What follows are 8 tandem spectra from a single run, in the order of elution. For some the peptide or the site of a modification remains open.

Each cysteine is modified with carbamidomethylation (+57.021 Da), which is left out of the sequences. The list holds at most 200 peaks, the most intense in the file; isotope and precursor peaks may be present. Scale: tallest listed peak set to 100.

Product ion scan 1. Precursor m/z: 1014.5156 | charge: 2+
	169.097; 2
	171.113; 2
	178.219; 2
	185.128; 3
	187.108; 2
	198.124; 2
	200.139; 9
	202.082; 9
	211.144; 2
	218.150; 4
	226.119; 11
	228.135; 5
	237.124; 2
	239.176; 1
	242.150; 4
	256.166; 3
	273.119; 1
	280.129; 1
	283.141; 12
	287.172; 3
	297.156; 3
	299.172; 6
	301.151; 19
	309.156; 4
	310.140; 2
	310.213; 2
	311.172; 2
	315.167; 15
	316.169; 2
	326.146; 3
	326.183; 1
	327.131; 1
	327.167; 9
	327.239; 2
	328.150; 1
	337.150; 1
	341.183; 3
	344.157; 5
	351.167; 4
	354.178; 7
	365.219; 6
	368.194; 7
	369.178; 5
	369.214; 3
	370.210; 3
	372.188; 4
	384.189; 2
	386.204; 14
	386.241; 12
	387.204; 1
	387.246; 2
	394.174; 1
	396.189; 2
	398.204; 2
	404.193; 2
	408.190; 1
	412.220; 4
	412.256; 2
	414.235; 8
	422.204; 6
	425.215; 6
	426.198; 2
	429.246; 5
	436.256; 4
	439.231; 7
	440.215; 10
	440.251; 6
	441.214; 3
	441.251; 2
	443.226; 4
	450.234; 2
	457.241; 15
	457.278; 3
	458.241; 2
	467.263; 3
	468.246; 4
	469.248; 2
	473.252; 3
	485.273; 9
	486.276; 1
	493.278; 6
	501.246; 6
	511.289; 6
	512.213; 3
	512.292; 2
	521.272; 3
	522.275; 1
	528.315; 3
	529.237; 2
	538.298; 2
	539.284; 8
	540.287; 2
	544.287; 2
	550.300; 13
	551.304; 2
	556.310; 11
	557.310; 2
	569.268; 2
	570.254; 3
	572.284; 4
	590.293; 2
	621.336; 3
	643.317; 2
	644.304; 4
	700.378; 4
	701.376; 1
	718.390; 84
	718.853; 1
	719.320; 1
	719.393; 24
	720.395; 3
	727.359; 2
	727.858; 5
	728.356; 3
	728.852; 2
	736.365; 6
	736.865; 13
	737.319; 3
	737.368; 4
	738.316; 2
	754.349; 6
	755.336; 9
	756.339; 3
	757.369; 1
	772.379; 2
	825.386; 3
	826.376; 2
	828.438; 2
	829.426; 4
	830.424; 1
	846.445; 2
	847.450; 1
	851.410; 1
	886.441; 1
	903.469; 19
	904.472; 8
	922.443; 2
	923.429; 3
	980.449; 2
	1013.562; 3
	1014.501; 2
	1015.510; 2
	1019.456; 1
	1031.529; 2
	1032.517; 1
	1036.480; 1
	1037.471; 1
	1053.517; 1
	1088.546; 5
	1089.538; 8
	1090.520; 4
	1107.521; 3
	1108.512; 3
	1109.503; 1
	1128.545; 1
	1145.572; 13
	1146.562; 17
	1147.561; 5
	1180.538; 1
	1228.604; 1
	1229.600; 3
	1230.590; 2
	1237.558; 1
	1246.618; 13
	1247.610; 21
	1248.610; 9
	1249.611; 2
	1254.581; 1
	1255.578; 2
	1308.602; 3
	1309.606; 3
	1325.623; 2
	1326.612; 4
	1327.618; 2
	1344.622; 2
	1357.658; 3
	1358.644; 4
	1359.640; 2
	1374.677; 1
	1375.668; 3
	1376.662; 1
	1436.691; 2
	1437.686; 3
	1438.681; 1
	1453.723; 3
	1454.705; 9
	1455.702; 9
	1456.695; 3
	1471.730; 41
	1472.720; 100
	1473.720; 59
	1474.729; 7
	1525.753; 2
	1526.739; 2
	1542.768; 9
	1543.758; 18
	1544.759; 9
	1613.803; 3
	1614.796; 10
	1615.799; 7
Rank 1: VSNIAAPQTGGQ[+0.9840]GQPAGGAFAK
How sure: 0.45
Other contenders: VSNIAAPQ[+0.9840]TGGQGQPAGGAFAK 0.35; VSNIAAPQTGGQGQPAGGAFAK at M+1 0.15
From protein: Hypothetical lipoprotein (Fjoh_0248, A5FND4); Location: 37-58; Observed mass: 2027.017 Da
What each peak is under the best match: 1472.720 (y16), 718.390 (y8), 1473.720 (y16 13C), 719.393 (y8 13C), 1247.610 (y14), 903.469 (y10), 301.151 (b3), 1543.758 (y17), 1146.562 (y13), 315.167 (SNI internal), 386.204 (SNIA internal), 550.300 (y6), 736.865 (y16 2+), 386.241 (a4), 283.141 (b3-H2O), 226.119 (PQ internal), 556.310 (b6), 1614.796 (y18), 485.273 (b5), 1454.705 (y16-H2O), 1248.610 (y14 13C), 200.139 (y2-H2O), 202.082 (SN internal), 1544.759 (y17 13C), 327.167 (PQT internal), 1455.702 (y16-H2O 13C), 904.472 (y10 13C), 1089.538 (y12), 539.284 (b6-NH3), 414.235 (b4), 368.194 (AAPQ internal), 1474.729 (y16 13C2), 354.178 (GQPA internal), 1615.799 (y18 13C), 365.219 (y3), 493.278 (y5), 299.172 (NIA internal), 501.246 (PAGGAF internal), 1147.561 (y13 13C), 727.858 (y16-H2O 2+), 228.135 (NI internal), 344.157 (QTGG internal), 829.426 (y9-NH3), 218.150 (y2), 1358.644 (y15-NH3), 737.368 (y16 2+ 13C), 309.156 (PQT-H2O internal), 436.256 (y4), 468.246 (b5-NH3), 370.210 (NIAA internal), 1375.668 (y15), 297.156 (APQ internal), 528.315 (a6), 728.356 (y16-H2O 2+ 13C), 256.166 (IAA internal), 720.395 (y8 13C2), 457.278 (a5), 621.336 (y7), 1229.600 (y14-H2O), 1456.695 (y16-H2O 13C2), 570.254 (PQTGGQ[+0.9840] internal), 185.128 (IA internal), 1357.658 (y15-H2O), 467.263 (b5-H2O), 1526.739 (y17-NH3), 551.304 (y6 13C), 198.124 (PQ-CO internal), 187.108 (b2), 846.445 (y9), 538.298 (b6-H2O), 316.169 (SNI internal 13C), 540.287 (b6-NH3 13C), 1359.640 (y15-NH3 13C), 1249.611 (y14 13C2), 398.204 (APQT internal), 557.310 (b6 13C), 1525.753 (y17-H2O), 772.379 (y17 2+), 384.189 (PQTG internal), 387.246 (a4 13C), 169.097 (b2-H2O), 728.852 (y16-H2O 2+ 13C2), 469.248 (b5-NH3 13C), 847.450 (y9 13C), 387.204 (SNIA internal 13C), 1032.517 (y11), 830.424 (y9-NH3 13C), 886.441 (y10-NH3), 1376.662 (y15 13C), 486.276 (b5 13C)

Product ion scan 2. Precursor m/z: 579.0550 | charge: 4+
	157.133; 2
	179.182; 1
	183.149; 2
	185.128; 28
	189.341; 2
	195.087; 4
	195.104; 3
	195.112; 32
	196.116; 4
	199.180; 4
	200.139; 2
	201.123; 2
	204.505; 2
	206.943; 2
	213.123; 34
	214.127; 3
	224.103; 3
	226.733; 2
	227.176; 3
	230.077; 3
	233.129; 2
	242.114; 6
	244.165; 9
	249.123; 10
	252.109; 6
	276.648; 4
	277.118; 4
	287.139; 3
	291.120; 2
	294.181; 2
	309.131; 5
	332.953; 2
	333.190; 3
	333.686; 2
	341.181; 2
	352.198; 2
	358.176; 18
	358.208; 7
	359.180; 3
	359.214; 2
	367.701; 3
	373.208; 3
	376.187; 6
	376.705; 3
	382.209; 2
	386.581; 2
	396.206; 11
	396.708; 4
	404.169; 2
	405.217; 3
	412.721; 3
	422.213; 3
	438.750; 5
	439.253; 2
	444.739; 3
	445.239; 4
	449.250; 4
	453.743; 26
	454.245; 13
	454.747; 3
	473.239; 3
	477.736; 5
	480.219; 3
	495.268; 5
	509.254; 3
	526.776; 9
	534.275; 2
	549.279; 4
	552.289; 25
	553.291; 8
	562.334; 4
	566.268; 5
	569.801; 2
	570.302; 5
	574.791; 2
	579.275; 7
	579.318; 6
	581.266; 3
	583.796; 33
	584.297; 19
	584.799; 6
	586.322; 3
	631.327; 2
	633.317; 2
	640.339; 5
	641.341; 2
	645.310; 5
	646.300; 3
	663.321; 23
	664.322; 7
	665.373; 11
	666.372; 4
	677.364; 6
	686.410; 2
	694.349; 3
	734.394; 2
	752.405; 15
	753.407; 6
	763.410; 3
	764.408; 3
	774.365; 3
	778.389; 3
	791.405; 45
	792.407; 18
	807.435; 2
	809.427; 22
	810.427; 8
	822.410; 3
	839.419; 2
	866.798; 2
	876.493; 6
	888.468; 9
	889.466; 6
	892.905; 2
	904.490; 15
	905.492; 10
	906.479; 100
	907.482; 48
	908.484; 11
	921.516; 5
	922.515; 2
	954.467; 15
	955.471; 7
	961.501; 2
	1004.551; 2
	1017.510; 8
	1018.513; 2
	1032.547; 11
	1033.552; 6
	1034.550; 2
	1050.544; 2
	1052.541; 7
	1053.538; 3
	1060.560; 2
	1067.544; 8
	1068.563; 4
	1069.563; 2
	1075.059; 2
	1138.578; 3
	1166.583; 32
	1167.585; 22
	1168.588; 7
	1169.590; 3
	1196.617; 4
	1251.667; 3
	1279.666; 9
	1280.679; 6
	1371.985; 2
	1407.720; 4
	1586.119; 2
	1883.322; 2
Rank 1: [+26.0157]-VSYPITHIDNIQPGSIGHNPK
How sure: 0.85
Other contenders: none close
Backbone bonds with an ion: 16 of 20; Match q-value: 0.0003; From protein: Phosphoenolpyruvate carboxykinase (ATP) (pckA, A5FK68); Location: 325-345; Observed mass: 2312.191 Da; Order taken from the database: V1-S2, T6-H7, I8-D9, P20-K21
What each peak is: 906.479 (y9), 907.482 (y9 13C), 213.123 (b2), 583.796 (b10 2+), 195.112 (b2-H2O), 1166.583 (b10), 185.128 (a2), 453.743 (y9 2+), 552.289 (y5), 809.427 (y8), 1167.585 (b10 13C), 584.297 (b10 2+ 13C), 358.176 (b3-H2O), 752.405 (y7), 454.245 (y9 2+ 13C), 665.373 (y6), 908.484 (y9 13C2), 526.776 (b9 2+), 888.468 (y9-H2O), 1279.666 (b11), 244.165 (y2), 1017.510 (y10-NH3), 553.291 (y5 13C), 810.427 (y8 13C), 358.208 (y3), 1052.541 (b9), 1168.588 (b10 13C2), 753.407 (y7 13C), 242.114 (PGS internal), 584.799 (b10 2+ 13C2), 889.466 (y9-H2O 13C), 1280.679 (b11 13C), 252.109 (HN internal), 677.364 (PITHID internal), 376.187 (b3), 309.131 (GHN internal), 640.339 (b11 2+), 495.268 (y4), 549.279 (PGSIGH internal), 449.250 (PITH internal), 562.334 (PITHI internal), 1407.720 (b12), 276.648 (y5 2+), 666.372 (y6 13C), 195.087 (GH internal), 196.116 (b2-H2O 13C), 445.239 (y9-H2O 2+ 13C), 454.747 (y9 2+ 13C2), 1053.538 (b9 13C), 367.701 (y7-H2O 2+), 224.103 (PGS-H2O internal), 412.721 (b7 2+), 405.217 (y8 2+), 359.180 (b3-H2O 13C), 444.739 (y9-H2O 2+), 473.239 (b4), 509.254 (y10-NH3 2+), 1251.667 (a11), 480.219 (HIDN internal), 422.213 (IGHN internal), 376.705 (y7 2+), 230.077 (DN internal), 333.190 (y6 2+), 214.127 (b2 13C), 1169.590 (b10 13C3), 586.322 (b5), 1018.513 (y10-NH3 13C), 734.394 (y7-H2O), 352.198 (ITH internal), 341.181 (y3-NH3), 359.214 (y3 13C), 201.123 (SI internal)

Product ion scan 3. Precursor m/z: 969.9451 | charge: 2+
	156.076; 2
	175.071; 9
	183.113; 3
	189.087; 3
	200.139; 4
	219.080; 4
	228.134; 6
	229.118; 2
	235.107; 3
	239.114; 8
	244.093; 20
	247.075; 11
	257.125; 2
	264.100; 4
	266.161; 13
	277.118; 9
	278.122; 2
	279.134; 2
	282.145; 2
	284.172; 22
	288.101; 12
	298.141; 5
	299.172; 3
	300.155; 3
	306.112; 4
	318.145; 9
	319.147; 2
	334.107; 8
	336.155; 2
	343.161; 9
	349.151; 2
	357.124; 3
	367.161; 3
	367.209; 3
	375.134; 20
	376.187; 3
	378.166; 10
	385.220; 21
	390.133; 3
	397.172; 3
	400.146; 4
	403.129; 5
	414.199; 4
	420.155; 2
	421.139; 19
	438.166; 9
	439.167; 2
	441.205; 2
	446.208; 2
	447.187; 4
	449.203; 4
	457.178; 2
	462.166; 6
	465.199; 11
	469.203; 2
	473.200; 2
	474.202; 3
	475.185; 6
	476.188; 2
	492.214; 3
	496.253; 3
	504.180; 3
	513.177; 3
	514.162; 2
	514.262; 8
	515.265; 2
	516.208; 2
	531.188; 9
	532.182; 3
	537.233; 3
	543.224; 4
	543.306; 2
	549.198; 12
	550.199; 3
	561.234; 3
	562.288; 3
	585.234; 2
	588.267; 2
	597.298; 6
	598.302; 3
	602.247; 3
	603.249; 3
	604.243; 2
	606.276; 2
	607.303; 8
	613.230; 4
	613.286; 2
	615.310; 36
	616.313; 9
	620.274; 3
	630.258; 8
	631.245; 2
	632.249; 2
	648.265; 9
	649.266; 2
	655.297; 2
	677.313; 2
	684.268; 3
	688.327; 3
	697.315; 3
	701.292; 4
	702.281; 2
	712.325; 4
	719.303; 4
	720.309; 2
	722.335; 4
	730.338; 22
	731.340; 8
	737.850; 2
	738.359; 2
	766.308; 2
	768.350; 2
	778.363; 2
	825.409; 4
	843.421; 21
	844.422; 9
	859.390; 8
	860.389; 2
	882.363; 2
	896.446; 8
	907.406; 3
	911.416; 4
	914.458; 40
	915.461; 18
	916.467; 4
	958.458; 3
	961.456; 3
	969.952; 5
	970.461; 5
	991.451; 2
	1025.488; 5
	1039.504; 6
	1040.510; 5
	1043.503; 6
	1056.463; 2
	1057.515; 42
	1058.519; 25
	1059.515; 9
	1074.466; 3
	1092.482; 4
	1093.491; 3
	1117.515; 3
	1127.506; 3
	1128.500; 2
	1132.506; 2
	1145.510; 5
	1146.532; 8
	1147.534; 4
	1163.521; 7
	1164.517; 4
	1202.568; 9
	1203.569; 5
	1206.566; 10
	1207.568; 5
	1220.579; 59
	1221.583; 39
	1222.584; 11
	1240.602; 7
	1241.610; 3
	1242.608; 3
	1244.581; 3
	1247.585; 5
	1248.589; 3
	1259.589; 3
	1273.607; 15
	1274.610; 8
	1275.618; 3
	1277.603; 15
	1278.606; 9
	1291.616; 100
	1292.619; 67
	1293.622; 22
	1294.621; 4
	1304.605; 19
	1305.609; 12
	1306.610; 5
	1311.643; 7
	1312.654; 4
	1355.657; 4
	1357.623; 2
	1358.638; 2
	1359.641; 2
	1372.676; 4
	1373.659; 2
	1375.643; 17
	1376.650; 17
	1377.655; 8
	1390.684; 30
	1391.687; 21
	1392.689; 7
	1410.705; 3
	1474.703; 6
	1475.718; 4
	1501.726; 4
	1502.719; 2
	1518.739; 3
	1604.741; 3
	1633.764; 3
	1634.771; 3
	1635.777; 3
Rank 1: SSMDQVAYE[+14.0157]ALDTETHK
How sure: 0.90
Other contenders: none close
Backbone bonds with an ion: 14 of 16; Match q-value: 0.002; From protein: Lipid/polyisoprenoid-binding YceI-like domain-containing protein (Fjoh_1781, A5FJ05); Location: 86-102; Observed mass: 1937.876 Da; Order taken from the database: H16-K17
What each peak is: 1291.616 (y11), 1292.619 (y11 13C), 1220.579 (y10), 1057.515 (y9), 914.458 (y8), 1221.583 (y10 13C), 615.310 (y5), 1390.684 (y12), 1058.519 (y9 13C), 730.338 (y6), 1293.622 (y11 13C2), 284.172 (y2), 1391.687 (y12 13C), 843.421 (y7), 385.220 (y3), 375.134 (MDQ internal), 244.093 (DQ internal), 421.139 (b4), 915.461 (y8 13C), 1273.607 (y11-H2O), 266.161 (y2-H2O), 549.198 (b5), 288.101 (b3-H2O), 1222.584 (y10 13C2), 247.075 (MD internal), 378.166 (AYE[+14.0157] internal), 1059.515 (y9 13C2), 648.265 (b6), 531.188 (b5-H2O), 844.422 (y7 13C), 1202.568 (y10-H2O), 175.071 (b2), 343.161 (DQV internal), 616.313 (y5 13C), 514.262 (y4), 239.114 (TH internal), 731.340 (y6 13C), 630.258 (b6-H2O), 334.107 (SMD internal), 1274.610 (y11-H2O 13C), 896.446 (y8-H2O), 1392.689 (y12 13C2), 597.298 (y5-H2O), 462.166 (SMDQ internal), 228.134 (QV internal), 1039.504 (y9-H2O), 403.129 (b4-H2O), 1040.510 (y9-H2O 13C), 1203.569 (y10-H2O 13C), 449.203 (AYE[+14.0157]A internal), 916.467 (y8 13C2), 701.292 (b7-H2O), 719.303 (b7), 1501.726 (y13-NH3), 219.080 (SM internal), 414.199 (DQVA internal), 1372.676 (y12-H2O), 712.325 (y6-H2O), 825.409 (y7-H2O), 1294.621 (y11 13C3), 200.139 (QV-CO internal), 306.112 (b3), 1634.771 (y14 13C), 1633.764 (y14), 550.199 (b5 13C), 620.274 (a6), 235.107 (AY internal), 496.253 (y4-H2O), 299.172 (QVA internal), 1635.777 (y14 13C2), 367.209 (y3-H2O), 1275.618 (y11-H2O 13C2), 300.155 (ALD internal), 598.302 (y5-H2O 13C), 1518.739 (y13), 474.202 (MDQV internal), 631.245 (b6-NH3), 1373.659 (y12-NH3), 702.281 (b7-NH3), 649.266 (b6 13C), 1502.719 (y13-NH3 13C), 229.118 (LD internal), 882.363 (b8), 720.309 (b7 13C), 515.265 (y4 13C), 469.203 (TETH internal), 632.249 (b6-NH3 13C)

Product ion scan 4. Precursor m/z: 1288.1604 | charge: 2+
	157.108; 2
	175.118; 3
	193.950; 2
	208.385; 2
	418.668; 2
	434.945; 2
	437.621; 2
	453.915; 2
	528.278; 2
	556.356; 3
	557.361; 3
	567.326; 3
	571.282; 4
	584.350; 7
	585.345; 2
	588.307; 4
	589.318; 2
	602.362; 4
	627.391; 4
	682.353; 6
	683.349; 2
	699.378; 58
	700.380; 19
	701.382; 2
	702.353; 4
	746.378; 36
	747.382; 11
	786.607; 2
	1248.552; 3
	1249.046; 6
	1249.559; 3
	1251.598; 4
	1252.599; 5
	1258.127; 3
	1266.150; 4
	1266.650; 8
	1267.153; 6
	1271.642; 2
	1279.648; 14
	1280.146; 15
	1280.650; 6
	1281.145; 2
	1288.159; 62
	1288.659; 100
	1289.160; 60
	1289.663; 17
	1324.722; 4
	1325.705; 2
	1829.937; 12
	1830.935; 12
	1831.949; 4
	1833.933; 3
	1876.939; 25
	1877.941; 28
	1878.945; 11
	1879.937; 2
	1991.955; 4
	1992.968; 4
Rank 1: RNTLVN[+0.9840]GGGVILEGVYADGTPNTTR
How sure: 0.90
Other contenders: none close
Backbone bonds with an ion: 6 of 24; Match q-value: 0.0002; From protein: SusC-like TonB-dependent receptor (Fjoh_0403, A5FMY7); Location: 954-978; Observed mass: 2574.306 Da; Order taken from the database: R1-V5, G7-E13, G14-D18, G19-T20, P21-T24
What each peak is: 1288.659 (prec 2+ 13C), 1288.159 (prec 2+), 1289.160 (prec 2+ 13C2), 699.378 (b6), 746.378 (y7), 1877.941 (y19 13C), 1876.939 (y19), 700.380 (b6 13C), 1289.663 (prec 2+ 13C3), 1280.146 (prec-NH3 2+ 13C), 1279.648 (prec-NH3 2+), 1829.937 (b18), 1830.935 (b18 13C), 1878.945 (y19 13C2), 747.382 (y7 13C), 584.350 (b5), 682.353 (b6-NH3), 1280.650 (prec-NH3 2+ 13C2), 1252.599 (y12 13C), 1991.955 (y20), 1992.968 (y20 13C), 1831.949 (b18 13C2), 588.307 (y5), 1251.598 (y12), 571.282 (y5-NH3), 1324.722 (b13), 567.326 (b5-NH3), 175.118 (y1), 556.356 (a5), 1281.145 (prec-NH3 2+ 13C3), 701.382 (b6 13C2), 1879.937 (y19 13C3), 157.108 (y1-H2O)

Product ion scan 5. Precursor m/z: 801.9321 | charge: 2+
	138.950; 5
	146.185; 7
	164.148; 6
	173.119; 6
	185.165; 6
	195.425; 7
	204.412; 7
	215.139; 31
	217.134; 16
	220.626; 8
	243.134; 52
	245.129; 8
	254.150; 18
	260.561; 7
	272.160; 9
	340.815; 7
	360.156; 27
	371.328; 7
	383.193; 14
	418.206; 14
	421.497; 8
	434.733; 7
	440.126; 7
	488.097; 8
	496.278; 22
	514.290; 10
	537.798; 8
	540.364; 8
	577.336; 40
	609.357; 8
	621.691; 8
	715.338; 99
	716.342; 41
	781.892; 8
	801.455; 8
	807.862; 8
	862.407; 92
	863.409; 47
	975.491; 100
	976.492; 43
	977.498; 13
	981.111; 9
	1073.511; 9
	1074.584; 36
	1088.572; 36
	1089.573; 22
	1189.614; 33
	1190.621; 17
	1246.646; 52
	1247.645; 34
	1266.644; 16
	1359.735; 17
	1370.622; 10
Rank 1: LEIGTILFPAEGEGR at M+1
How sure: 0.99
Other contenders: none close
Backbone bonds with an ion: 8 of 14; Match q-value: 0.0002; From protein: Methyltransferase type 11 (Fjoh_4631, A5FAZ6); Location: 35-49; Observed mass: 1601.850 Da (M+1 peak); Order taken from the database: L1-E2, P9-E11, G12-R15
What each peak is: 975.491 (y9), 715.338 (y7), 862.407 (y8), 1246.646 (y12), 243.134 (b2), 863.409 (y8 13C), 976.492 (y9 13C), 716.342 (y7 13C), 1088.572 (y10), 1247.645 (y12 13C), 1189.614 (y11), 215.139 (a2), 496.278 (b5-H2O), 1089.573 (y10 13C), 254.150 (IGT-H2O internal), 1359.735 (y13), 1190.621 (y11 13C), 217.134 (FP-CO internal), 418.206 (y4), 977.498 (y9 13C2), 514.290 (b5), 272.160 (IGT internal), 245.129 (FP internal), 609.357 (b6-H2O)

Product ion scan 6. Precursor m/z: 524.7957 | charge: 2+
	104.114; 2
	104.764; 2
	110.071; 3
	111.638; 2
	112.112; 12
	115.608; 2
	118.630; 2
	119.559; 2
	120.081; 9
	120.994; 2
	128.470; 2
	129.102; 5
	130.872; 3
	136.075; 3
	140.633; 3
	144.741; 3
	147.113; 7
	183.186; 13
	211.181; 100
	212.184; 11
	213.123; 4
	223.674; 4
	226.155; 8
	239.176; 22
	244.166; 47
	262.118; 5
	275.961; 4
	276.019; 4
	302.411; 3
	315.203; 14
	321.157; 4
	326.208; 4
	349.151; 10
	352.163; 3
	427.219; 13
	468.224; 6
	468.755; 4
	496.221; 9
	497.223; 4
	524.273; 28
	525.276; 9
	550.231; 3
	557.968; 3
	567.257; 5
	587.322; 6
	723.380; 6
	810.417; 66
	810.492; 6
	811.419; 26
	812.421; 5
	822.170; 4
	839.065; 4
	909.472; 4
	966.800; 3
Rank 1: [+26.0157]-IVSFNFAPK
How sure: 0.90
Other contenders: none close
Backbone bonds with an ion: 6 of 8; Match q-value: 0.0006; From protein: Phage Tail Collar domain protein (Fjoh_2682, A5FGG5); Location: 11-19; Observed mass: 1047.577 Da; Order taken from the database: I1-V2, F4-N5
What each peak is: 211.181 (a2), 810.417 (y7), 244.166 (y2), 811.419 (y7 13C), 239.176 (b2), 315.203 (y3), 112.112 (a1), 212.184 (a2 13C), 349.151 (SFN internal), 496.221 (SFNF internal), 120.081 (F immonium), 226.155 (y2-H2O), 147.113 (y1), 587.322 (b5), 723.380 (y6), 262.118 (FN internal), 129.102 (y1-H2O), 812.421 (y7 13C2), 326.208 (b3), 497.223 (SFNF internal 13C)

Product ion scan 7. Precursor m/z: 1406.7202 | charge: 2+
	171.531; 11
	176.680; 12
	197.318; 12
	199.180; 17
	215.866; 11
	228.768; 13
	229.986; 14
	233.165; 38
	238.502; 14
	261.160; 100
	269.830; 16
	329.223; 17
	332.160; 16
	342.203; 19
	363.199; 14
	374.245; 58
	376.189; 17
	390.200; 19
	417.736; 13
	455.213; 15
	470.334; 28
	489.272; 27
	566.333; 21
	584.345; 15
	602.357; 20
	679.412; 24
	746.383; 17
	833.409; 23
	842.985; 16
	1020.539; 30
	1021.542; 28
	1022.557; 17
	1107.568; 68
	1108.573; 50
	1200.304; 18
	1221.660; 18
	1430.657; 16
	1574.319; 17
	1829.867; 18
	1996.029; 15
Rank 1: LFLIDLFEDENELISPEDIKYQK at M+1
How sure: 0.90
Other contenders: none close
Backbone bonds with an ion: 7 of 22; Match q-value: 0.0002; From protein: Uncharacterized protein (Fjoh_2068, A5FI74); Location: 642-664; Observed mass: 2811.426 Da (M+1 peak); Order taken from the database: L1-F2, I4-D5, L6-I14, P16-D18, K20-K23
What each peak is: 261.160 (b2), 1107.568 (y9), 374.245 (b3), 1108.573 (y9 13C), 233.165 (a2), 1020.539 (y8), 1021.542 (y8 13C), 489.272 (FLID internal), 679.412 (y5), 566.333 (y4), 602.357 (b5), 342.203 (LID internal), 376.189 (DLF internal), 584.345 (b5-H2O), 455.213 (PEDI internal)

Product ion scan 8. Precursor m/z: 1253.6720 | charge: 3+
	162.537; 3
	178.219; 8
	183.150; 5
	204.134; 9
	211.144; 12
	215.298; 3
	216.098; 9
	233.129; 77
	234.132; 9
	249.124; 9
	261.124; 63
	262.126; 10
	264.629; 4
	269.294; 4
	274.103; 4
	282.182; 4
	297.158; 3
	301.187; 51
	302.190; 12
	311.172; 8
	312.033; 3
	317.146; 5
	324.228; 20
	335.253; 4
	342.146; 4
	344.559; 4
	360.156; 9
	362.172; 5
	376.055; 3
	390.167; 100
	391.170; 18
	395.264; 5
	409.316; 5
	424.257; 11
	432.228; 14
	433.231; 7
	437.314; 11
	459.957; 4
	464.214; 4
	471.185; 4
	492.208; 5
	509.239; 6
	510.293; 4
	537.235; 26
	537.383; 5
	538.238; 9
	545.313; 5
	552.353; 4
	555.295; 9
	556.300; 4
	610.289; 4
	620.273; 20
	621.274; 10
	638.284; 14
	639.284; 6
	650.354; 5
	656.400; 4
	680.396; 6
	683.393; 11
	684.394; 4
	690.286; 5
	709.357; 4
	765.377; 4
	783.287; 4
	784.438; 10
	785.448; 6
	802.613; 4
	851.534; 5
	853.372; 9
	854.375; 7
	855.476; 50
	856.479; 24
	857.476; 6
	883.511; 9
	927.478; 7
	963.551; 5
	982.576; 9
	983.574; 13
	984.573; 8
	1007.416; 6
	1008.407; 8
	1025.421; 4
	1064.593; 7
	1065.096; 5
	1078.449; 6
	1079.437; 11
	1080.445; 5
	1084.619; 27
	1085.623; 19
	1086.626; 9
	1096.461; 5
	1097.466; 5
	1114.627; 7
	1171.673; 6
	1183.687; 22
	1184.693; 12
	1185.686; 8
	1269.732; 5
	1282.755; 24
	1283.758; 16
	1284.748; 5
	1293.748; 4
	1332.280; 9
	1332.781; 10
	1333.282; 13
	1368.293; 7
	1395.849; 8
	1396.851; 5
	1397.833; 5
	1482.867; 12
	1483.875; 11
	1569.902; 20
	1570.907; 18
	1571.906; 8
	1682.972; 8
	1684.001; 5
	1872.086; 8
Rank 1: [+26.0157]-SFEFTNTGDAPLLIVGAESTLSSIVVTKPAAAIMPGK
How sure: 0.85
Other contenders: none close
Backbone bonds with an ion: 20 of 36; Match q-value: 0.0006; From protein: DUF1573 domain-containing protein (Fjoh_2277, A5FHL9); Location: 60-96; Observed mass: 3757.994 Da; Order taken from the database: S1-F2, N6-T7, G8-D9, P11-V15, G16-L21, P29-A32, G36-K37
What each peak is: 390.167 (b3), 233.129 (a2), 261.124 (b2), 301.187 (y3), 855.476 (y9), 1084.619 (y11), 537.235 (b4), 1282.755 (y13), 856.479 (y9 13C), 1183.687 (y12), 620.273 (b5-H2O), 324.228 (PLL internal), 1569.902 (y16), 1085.623 (y11 13C), 391.170 (b3 13C), 1570.907 (y16 13C), 1283.758 (y13 13C), 638.284 (b5), 432.228 (y4), 983.574 (y10), 1333.282 (y27 2+ 13C2), 1482.867 (y15), 302.190 (y3 13C), 211.144 (PL internal), 1184.693 (y12 13C), 437.314 (PLLI internal), 424.257 (PAAAI internal), 1483.875 (y15 13C), 1079.437 (b10-NH3), 1332.781 (y27 2+ 13C), 262.126 (b2 13C), 621.274 (b5-H2O 13C), 555.295 (PAAAIM internal), 538.238 (b4 13C), 1332.280 (y27 2+), 853.372 (b7), 204.134 (y2), 216.098 (TN internal), 1086.626 (y11 13C2), 234.132 (a2 13C), 883.511 (y18-H2O 2+), 249.124 (FT internal), 1395.849 (y14), 1571.906 (y16 13C2), 311.172 (PAAA internal), 984.573 (y10 13C), 433.231 (y4 13C), 1064.593 (y22 2+), 854.375 (b7 13C), 639.284 (b5 13C), 509.239 (a4), 1007.416 (b9-H2O), 1078.449 (b10-H2O), 857.476 (y9 13C2), 1080.445 (b10-NH3 13C), 1396.851 (y14 13C), 362.172 (a3), 492.208 (EFTN internal), 545.313 (y5), 317.146 (TNT internal), 1097.466 (b10 13C), 183.150 (PL-CO internal), 1065.096 (y22 2+ 13C), 395.264 (APLL internal), 1096.461 (b10), 556.300 (PAAAIM internal 13C), 464.214 (FTNT internal), 1025.421 (b9), 610.289 (a5), 282.182 (APL internal), 274.103 (TGD internal)

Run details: Organism of origin: Flavobacterium johnsoniae UW101. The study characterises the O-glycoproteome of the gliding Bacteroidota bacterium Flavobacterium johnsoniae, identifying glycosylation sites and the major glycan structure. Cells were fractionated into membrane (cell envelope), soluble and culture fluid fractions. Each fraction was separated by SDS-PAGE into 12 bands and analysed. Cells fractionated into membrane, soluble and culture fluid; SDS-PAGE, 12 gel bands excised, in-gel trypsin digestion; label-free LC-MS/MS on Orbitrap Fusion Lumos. The protease used was trypsin. Spectrometer: Orbitrap Fusion Lumos.